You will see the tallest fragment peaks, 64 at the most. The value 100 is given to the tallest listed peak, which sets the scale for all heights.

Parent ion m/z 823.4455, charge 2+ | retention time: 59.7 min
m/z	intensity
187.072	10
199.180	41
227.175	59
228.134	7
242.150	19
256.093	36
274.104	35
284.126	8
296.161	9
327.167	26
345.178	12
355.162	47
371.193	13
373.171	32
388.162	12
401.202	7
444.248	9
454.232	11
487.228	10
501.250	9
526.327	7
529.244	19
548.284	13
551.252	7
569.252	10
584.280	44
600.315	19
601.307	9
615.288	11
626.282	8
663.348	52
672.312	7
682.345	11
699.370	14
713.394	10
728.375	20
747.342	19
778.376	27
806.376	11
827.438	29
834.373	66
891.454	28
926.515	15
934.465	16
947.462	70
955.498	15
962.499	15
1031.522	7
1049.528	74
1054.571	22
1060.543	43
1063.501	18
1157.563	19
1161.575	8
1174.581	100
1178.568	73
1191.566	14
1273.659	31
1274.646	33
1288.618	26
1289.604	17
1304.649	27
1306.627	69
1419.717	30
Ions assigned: y5 663.348 | y6 778.376 | y7 891.454 | y8 962.499 | y9 1049.528 | y10 1178.568 | y11 1306.627 | y12 1419.717 | b2 227.175 | y9-H2O 1031.522 | y11-H2O 1288.618 | y11-NH3 1289.604 | a2 199.180 | internal IQE 371.193 | internal ESAL 401.202 | internal LDYR 548.284
Peptide: IIIQESALDYRLDP
Match probability: 99%
Other contenders: none in contention
Chemical formula: C74H120N18O24; Calculated monoisotopic mass: 1644.8723 Da; Intensity explained: 35%; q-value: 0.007; Source protein: Golgi apparatus protein 1 (GLG1, Q92896); Position in protein: 990-1003; Taxon: Homo sapiens; Residues the ladder does not order: Y10-P14

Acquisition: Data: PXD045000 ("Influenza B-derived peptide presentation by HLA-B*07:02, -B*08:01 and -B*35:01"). The biological material was derived from Homo sapiens. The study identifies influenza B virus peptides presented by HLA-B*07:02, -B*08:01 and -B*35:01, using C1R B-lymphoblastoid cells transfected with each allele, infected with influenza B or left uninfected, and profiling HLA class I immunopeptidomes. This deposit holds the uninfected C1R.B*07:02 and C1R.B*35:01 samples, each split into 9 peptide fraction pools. Sample details: strain: C1R.B*07:02; material: B-lymphoblastoid cells; genotype: transfected with HLA-B*07:02; treatment: uninfected; extract: HLA class I peptides immunopurified with W6/32 antibody; fraction: pool 4. The peptides were analyzed without enzymatic digestion. Mass spectrometer: Q Exactive.